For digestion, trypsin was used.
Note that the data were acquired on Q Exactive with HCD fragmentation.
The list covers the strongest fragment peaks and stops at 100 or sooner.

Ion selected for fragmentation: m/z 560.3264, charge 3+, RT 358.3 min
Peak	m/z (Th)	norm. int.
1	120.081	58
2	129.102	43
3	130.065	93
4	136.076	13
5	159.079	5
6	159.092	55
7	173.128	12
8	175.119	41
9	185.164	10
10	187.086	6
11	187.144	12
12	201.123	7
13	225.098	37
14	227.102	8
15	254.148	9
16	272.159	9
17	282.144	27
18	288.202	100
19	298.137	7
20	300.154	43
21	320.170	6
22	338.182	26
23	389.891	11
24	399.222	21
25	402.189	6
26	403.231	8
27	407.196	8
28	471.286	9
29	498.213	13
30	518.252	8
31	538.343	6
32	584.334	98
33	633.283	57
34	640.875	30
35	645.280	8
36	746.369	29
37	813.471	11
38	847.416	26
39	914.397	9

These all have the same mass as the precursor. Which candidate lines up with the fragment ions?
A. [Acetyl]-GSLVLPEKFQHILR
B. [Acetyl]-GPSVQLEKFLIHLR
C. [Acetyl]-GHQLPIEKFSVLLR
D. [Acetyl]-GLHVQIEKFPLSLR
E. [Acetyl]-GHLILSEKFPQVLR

The answer is [Acetyl]-GSLVLPEKFQHILR, option A. b and y ion matches: 9 for A, 3 for B, 2 for C, 2 for D and 2 for E.

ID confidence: 0.99
Identified fragments: y2 288.20, y9^2 584.33, imm(F) 120.08, b3 300.15, y1 175.12, y10^2 640.88, b3-18 282.14, b4 399.22, internal SL-28 173.13, y6 813.47, y7^2 471.29, a3 272.16, internal PE 227.10, internal SL 201.12, y4 538.34, a2 159.08
Probably co-isolated: SHIC[Carbamidomethyl]FWTIDDDLR, charge 3, m/z 559.93; its peaks: b2 225.10, b3 338.18, y3 403.23, b4 498.21, y4 518.25, y5 633.28, b5 645.28, y6 746.37, y7 847.42